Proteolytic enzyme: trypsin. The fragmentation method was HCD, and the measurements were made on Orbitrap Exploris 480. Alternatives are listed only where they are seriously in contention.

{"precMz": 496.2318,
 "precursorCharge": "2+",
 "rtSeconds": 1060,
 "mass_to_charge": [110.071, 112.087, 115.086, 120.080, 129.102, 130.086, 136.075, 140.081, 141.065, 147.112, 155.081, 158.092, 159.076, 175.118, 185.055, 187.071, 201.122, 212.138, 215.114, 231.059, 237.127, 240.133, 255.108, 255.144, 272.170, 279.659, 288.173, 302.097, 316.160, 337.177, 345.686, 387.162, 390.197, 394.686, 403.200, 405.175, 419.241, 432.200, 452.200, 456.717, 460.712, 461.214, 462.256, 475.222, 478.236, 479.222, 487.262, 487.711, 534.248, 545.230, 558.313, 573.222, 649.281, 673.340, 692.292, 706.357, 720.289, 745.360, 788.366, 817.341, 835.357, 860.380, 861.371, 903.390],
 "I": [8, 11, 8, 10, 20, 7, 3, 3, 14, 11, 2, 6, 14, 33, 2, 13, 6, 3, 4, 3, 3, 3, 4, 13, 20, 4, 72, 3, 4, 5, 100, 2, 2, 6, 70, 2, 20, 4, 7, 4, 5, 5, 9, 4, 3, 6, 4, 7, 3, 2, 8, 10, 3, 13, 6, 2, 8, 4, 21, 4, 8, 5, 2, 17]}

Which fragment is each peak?
y1 (175.118); y2 (272.170); y3 (419.241); y4^2 (288.173); y5^2 (345.686); y6^2 (403.200); y7^2 (460.712); b2 (187.071); b3 (302.097); b5 (573.222); b6 (720.289); b7 (817.341); y1-17 (158.092); y2-17 (255.144); y4-17 (558.313); y4-17^2 (279.659); y5-17 (673.340); y5-17^2 (337.177); y6-17 (788.366); y6-17^2 (394.686); y7-17 (903.390); y7-17^2 (452.200); a2 (159.076); a5 (545.230); a6 (692.292); int(DD) (231.059); int(DDR) (387.162); imm. R-17 (112.087); imm. F (120.080); y7^2+i (461.214)

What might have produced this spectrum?
* ADDDRFPR, probability 99%

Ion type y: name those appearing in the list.
y1, y2, y3, y4, y5, y6 and y7.

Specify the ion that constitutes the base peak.
mz=345.686; ion=y5^2; description=the last 5 residues (DRFPR), charge 2+